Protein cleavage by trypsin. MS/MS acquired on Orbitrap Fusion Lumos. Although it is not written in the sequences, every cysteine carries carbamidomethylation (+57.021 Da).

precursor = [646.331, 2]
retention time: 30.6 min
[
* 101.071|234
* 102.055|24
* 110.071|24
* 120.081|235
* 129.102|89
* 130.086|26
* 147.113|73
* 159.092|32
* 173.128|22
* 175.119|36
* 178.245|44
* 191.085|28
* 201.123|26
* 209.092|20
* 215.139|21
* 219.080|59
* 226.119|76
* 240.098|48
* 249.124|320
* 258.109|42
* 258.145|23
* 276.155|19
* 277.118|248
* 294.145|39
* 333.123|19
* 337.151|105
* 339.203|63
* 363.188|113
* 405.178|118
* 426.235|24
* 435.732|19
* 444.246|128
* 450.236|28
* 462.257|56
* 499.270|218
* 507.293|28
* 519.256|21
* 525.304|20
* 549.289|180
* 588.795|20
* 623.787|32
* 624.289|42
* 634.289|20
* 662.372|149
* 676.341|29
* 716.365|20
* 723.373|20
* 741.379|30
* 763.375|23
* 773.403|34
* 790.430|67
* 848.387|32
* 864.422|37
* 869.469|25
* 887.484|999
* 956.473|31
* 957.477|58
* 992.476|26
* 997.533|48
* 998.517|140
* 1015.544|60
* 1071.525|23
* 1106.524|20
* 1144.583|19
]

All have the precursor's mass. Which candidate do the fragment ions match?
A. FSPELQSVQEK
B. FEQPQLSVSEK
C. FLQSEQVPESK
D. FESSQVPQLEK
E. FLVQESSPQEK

Option B: FEQPQLSVSEK. Matches (b and y ions) = 3 for A, 13 for B, 3 for C, 5 for D and 3 for E.

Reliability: high
Fragment matches:
mz,ion
147.113,y1+
276.155,y2+
363.188,y3+
462.257,y4+
549.289,y5+
662.372,y6+
790.430,y7+
887.484,y8+
444.246,y8++
1015.544,y9+
1144.583,y10+
277.118,b2+
405.178,b3+
129.102,y1-H2O+
130.086,y1-NH3+
258.145,y2-H2O+
773.403,y7-NH3+
869.469,y8-H2O+
435.732,y8-NH3++
997.533,y9-H2O+
998.517,y9-NH3+
499.270,y9-H2O++
249.124,a2+
173.128,int LS-CO
201.123,int LS
226.119,int QP
240.098,int EQ-H2O
258.109,int EQ
339.203,int PQL
426.235,int PQLS
525.304,int PQLSV
101.071,immonium Q
102.055,immonium E
120.081,immonium F